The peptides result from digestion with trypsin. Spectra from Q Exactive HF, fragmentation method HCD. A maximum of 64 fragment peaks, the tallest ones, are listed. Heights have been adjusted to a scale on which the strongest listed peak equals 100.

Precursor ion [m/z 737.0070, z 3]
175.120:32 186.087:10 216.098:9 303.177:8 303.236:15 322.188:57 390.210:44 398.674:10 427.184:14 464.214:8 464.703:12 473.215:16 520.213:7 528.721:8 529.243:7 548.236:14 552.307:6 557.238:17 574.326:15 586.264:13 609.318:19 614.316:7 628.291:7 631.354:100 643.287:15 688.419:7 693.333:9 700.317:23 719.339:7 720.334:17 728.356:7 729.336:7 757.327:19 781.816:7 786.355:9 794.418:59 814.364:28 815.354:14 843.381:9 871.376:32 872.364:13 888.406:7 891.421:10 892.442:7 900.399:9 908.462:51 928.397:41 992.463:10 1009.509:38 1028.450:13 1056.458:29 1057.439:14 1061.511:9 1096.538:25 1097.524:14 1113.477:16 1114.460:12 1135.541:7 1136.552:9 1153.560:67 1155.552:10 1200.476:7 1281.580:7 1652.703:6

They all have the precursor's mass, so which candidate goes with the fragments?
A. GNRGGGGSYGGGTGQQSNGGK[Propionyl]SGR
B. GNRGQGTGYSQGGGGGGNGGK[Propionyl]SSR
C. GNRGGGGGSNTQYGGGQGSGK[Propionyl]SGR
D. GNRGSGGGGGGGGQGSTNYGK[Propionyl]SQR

It's D: GNRGSGGGGGGGGQGSTNYGK[Propionyl]SQR. Matches among the b and y ions: 2 for A, 3 for B, 3 for C and 23 for D.

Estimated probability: 0.90
Peak assignments: 175.120 (y1), 186.087 (int GQ), 216.098 (int TN), 303.177 (y2), 390.210 (y3), 398.674 (b11-18^2), 427.184 (b12-18^2), 464.703 (b13^2), 520.213 (b14-17^2), 528.721 (b14^2), 529.243 (b6), 548.236 (b15-18^2), 557.238 (b15^2), 574.326 (y4), 586.264 (b7), 614.316 (y5-17), 631.354 (y5), 643.287 (b8), 700.317 (b9), 729.336 (a10), 757.327 (b10), 786.355 (a11), 794.418 (y6), 814.364 (b11), 843.381 (a12), 871.376 (b12), 891.421 (y7-17), 900.399 (a13), 908.462 (y7), 928.397 (b13), 992.463 (y8-17), 1009.509 (y8), 1056.458 (b14), 1096.538 (y9), 1113.477 (b15), 1135.541 (y10-18), 1136.552 (y10-17), 1153.560 (y10)